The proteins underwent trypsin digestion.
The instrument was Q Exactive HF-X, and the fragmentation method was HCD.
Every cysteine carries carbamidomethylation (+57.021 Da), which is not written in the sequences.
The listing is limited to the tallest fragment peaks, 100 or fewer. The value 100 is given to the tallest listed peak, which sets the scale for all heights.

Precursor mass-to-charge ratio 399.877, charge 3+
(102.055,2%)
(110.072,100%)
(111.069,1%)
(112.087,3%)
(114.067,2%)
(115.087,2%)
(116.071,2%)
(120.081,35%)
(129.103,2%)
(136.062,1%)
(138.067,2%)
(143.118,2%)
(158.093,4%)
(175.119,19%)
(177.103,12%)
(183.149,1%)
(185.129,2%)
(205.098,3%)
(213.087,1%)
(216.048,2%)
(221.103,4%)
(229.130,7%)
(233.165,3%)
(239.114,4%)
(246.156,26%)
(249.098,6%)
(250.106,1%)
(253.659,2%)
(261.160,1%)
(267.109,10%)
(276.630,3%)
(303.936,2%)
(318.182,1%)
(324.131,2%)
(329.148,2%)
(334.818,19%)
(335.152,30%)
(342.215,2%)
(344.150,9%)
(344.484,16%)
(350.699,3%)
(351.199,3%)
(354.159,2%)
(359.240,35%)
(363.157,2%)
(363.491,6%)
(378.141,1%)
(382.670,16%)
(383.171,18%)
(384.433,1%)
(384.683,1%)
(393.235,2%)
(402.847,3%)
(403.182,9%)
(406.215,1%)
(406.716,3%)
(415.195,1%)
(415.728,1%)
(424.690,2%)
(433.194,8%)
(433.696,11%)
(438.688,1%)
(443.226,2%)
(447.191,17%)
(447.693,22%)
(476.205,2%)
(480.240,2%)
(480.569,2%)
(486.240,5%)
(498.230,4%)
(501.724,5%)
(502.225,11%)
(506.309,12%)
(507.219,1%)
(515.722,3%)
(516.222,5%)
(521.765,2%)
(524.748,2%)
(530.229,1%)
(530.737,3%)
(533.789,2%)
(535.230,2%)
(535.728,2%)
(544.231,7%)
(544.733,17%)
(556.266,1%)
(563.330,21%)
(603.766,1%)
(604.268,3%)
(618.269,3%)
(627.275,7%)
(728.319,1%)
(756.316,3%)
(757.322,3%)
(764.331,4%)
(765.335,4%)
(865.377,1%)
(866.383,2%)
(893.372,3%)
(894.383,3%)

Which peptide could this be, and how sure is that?
RPDEHGFIAR
P(correct): 99%

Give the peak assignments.
imm(H) 110.072, imm(F) 120.081, y3 359.240, y2 246.156, y5 563.330, y1 175.119, int GF-CO 177.103, y4 506.309, int EH 267.109, y2-NH3 229.130, int EH-H2O 249.098, y1-NH3 158.093, int EH-CO 239.114, b4 498.230, int FI-CO 233.165, y6 2+ 350.699, int GF 205.098, b5-NH3 618.269, imm(R-NH3) 112.087, imm(E) 102.055, y3-NH3 342.215, int EHG 324.131, int IA 185.129, y4 2+ 253.659, y7-H2O 2+ 406.215, int GFI 318.182, int FI 261.160, int PD 213.087

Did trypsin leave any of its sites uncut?
None.

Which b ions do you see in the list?
b4.

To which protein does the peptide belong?
Heat shock protein beta-6 (Hspb6, Q5EBG6), residues 106 to 115.